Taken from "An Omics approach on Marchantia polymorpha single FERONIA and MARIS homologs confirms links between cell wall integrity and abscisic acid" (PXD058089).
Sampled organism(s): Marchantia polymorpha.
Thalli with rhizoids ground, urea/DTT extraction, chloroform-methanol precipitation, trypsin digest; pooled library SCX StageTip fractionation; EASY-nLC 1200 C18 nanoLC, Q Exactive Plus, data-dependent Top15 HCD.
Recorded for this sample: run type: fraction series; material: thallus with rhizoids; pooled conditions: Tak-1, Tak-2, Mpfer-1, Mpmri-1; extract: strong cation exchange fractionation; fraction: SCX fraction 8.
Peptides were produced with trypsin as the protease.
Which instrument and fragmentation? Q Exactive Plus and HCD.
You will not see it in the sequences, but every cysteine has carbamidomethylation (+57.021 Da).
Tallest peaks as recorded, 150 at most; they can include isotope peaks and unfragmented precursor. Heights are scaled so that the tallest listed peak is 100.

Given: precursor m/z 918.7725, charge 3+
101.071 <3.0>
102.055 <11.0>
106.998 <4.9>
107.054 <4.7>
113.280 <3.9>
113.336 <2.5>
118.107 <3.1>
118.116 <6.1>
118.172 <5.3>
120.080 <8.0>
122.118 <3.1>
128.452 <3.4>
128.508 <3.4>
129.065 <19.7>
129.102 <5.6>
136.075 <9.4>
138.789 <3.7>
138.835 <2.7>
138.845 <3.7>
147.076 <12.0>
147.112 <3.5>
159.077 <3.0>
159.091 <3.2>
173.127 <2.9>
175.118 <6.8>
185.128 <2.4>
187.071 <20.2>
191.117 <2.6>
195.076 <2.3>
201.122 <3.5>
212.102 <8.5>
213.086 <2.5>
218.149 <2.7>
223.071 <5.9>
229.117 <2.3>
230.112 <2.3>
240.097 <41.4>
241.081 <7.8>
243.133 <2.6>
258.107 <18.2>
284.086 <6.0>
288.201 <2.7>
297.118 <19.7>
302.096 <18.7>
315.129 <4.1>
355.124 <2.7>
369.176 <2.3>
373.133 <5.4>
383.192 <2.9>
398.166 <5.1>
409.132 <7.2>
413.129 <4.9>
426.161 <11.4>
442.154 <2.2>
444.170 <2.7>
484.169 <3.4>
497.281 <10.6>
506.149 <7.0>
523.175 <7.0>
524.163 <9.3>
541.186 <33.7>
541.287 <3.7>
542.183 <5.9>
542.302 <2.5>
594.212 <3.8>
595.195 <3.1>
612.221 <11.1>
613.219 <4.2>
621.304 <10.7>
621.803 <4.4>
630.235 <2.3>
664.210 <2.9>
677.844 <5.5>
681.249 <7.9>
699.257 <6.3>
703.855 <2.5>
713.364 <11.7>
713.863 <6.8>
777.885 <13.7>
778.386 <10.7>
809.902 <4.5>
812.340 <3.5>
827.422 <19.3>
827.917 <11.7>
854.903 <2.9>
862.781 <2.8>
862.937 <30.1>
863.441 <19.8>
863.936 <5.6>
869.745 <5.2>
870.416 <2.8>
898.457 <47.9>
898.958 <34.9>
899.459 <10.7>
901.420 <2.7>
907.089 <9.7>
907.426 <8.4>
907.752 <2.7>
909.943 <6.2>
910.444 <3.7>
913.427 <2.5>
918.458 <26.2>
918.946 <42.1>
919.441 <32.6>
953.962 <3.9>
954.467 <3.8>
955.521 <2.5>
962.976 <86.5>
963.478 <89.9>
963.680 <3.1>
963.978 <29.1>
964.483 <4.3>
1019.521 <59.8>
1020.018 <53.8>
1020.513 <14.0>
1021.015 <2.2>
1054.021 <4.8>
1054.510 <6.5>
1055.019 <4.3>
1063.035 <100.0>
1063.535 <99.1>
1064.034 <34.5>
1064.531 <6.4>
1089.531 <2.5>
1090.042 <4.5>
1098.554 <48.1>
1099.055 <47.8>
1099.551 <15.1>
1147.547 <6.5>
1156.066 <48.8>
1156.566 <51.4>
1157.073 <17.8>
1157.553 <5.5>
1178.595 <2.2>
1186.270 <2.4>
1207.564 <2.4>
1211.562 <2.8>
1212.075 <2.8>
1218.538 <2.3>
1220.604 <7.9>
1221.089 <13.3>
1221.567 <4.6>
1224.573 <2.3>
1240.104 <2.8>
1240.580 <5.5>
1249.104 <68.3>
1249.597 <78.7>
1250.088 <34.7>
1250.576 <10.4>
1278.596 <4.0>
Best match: EQGEDASIEAAVEAIGECLREPAGPR
Estimated probability: 0.99
Formula: C113H184N34O44S | Bond coverage: 16 of 25 | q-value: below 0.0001 | Protein: TPM domain-containing protein (AXG93_500s1020, A0A176WU07) | Location: 128-153 | Protein's organism: Marchantia polymorpha | Observed mass: 2753.296 Da
Ion assignments: {"101.071": "immonium Q", "102.055": "a1", "129.065": "int. AG", "159.077": "int. AS", "173.127": "int. SI-CO", "175.118": "y1", "185.128": "int. AI", "187.071": "int. GE", "201.122": "int. SI", "229.117": "int. VE", "230.112": "a2", "240.097": "b2-H2O", "241.081": "b2-NH3", "243.133": "int. IE", "258.107": "b2", "284.086": "int. GED-H2O", "297.118": "b3-H2O", "302.096": "int. GED", "315.129": "b3", "373.133": "int. GEDA", "426.161": "b4-H2O", "444.170": "b4", "497.281": "y5", "541.186": "b5-H2O", "612.221": "b6-H2O", "613.219": "b6-H2O iso1", "621.304": "y11 2+", "621.803": "y11 2+ iso1", "630.235": "b6", "677.844": "y12 2+", "699.257": "b7-H2O", "713.364": "y13 2+", "713.863": "y13 2+ iso1", "777.885": "y14 2+", "778.386": "y14 2+ iso1", "812.340": "b8-H2O", "827.422": "y15 2+", "827.917": "y15 2+ iso1", "862.937": "y16 2+", "863.441": "y16 2+ iso1", "863.936": "y16 2+ iso2", "898.457": "y17 2+", "898.958": "y17 2+ iso1", "899.459": "y17 2+ iso2", "962.976": "y18 2+", "963.478": "y18 2+ iso1", "963.978": "y18 2+ iso2", "964.483": "y18 2+ iso3", "1019.521": "y19 2+", "1020.018": "y19 2+ iso1", "1020.513": "y19 2+ iso2", "1021.015": "y19 2+ iso3", "1054.021": "y20-H2O 2+", "1063.035": "y20 2+", "1063.535": "y20 2+ iso1", "1064.034": "y20 2+ iso2", "1064.531": "y20 2+ iso3", "1090.042": "y21-NH3 2+", "1098.554": "y21 2+", "1099.055": "y21 2+ iso1", "1099.551": "y21 2+ iso2", "1147.547": "y22-NH3 2+", "1156.066": "y22 2+", "1156.566": "y22 2+ iso1", "1157.073": "y22 2+ iso2", "1224.573": "y11-NH3", "1240.580": "y24-NH3 2+", "1249.104": "y24 2+", "1249.597": "y24 2+ iso1"}